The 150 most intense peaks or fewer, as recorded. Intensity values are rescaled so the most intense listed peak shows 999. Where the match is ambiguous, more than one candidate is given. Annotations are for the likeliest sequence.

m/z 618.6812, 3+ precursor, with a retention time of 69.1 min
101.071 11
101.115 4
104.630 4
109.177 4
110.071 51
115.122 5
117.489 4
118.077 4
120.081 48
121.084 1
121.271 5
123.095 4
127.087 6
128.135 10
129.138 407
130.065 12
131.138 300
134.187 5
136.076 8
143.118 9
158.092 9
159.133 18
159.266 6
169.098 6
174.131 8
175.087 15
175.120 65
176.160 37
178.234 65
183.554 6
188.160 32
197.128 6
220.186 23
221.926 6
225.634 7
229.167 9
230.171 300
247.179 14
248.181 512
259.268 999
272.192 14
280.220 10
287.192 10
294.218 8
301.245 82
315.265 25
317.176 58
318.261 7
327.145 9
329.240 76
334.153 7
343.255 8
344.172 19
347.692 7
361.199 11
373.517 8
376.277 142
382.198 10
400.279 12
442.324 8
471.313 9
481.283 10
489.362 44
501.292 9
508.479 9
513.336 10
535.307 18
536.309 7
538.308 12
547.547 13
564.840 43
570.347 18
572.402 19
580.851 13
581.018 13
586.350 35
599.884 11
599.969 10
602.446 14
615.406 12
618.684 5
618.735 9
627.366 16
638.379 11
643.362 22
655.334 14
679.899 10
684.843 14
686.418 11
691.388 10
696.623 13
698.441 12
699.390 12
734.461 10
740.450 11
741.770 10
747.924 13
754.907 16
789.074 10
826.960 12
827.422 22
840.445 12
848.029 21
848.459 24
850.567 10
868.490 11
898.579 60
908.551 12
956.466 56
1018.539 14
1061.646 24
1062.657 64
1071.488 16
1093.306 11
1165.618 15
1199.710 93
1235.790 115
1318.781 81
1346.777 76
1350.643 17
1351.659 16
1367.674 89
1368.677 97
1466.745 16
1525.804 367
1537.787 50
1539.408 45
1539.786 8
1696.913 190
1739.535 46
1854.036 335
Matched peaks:
175.120	y1+ +R
361.199	y2+ +W
655.334	y4+ +FF
827.422	y6+ +TA
956.466	y7+ +E
1071.488	y8+ +D
1525.804	y10+ +PK[TMT6plex]
329.240	b1+ +[TMT6plex]-V
898.579	b4+ +PK[TMT6plex]D
564.840	b6++ +ET
1199.710	b7+ +A
1346.777	b8+ +F
158.092	y1-NH3+
344.172	y2-NH3+
301.245	a1+
1318.781	a8+
618.684	precursor+++
1854.036	precursor+
570.347	internal PK[TMT6plex]D
699.390	internal PK[TMT6plex]DE
120.081	immonium F
230.171	cleaved tag
128.135	tag reporter
129.138	tag reporter
131.138	tag reporter
121.084	immonium F isotope
Top candidate: [TMT6plex]-VPK[TMT6plex]DETAFFWR - confident
Error: -1.3 ppm | Intensity explained: 41% | Bond coverage: 9 of 10 | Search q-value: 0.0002 | Source protein: Uncharacterized FAD-linked oxidoreductase YvdP (yvdP, O06997) | Organism: Bacillus subtilis | Neutral mass: 1853.022 Da | Residues whose order the peaks leave open: P2-K3

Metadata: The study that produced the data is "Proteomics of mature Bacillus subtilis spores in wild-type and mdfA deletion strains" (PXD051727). Source species: Bacillus subtilis PY79. Conditions of this sample: strain: PY79; material: mature spores; extract: high pH reversed-phase peptide fraction; fraction: 8. Protease for the digest: trypsin. For these measurements the instrument was Orbitrap Fusion.